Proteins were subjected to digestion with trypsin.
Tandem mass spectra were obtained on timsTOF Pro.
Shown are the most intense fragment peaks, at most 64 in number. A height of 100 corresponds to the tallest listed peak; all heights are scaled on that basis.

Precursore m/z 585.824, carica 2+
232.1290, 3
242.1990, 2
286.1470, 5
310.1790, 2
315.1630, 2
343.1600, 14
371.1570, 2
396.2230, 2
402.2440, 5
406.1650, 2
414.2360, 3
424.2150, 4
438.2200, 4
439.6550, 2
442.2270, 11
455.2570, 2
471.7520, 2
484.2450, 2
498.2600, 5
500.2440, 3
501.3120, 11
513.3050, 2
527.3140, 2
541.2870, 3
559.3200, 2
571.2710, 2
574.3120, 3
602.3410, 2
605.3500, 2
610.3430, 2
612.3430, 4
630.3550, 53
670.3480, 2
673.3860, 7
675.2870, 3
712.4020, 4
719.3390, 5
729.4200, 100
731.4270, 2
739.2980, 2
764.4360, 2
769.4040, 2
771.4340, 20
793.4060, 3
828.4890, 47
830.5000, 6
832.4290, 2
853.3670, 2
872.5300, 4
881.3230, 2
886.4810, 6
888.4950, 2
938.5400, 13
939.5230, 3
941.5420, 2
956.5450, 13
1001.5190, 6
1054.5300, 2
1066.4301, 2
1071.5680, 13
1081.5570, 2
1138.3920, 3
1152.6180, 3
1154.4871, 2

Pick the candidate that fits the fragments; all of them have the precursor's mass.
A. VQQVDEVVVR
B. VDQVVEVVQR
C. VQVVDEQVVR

Select B (VDQVVEVVQR).

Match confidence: firm
Peak assignments:
ion	m/z
y6	729.4200
y5	630.3550
y7	828.4890
b3	343.1600
y8-H2O	938.5400
y9	1071.5680
y8	956.5450
b4	442.2270
y4	501.3120
y3	402.2440
y2-NH3	286.1470
y6-NH3	712.4020
y5-H2O	612.3430
b4-H2O	424.2150
y8-NH3	939.5230
b7	769.4040
a3	315.1630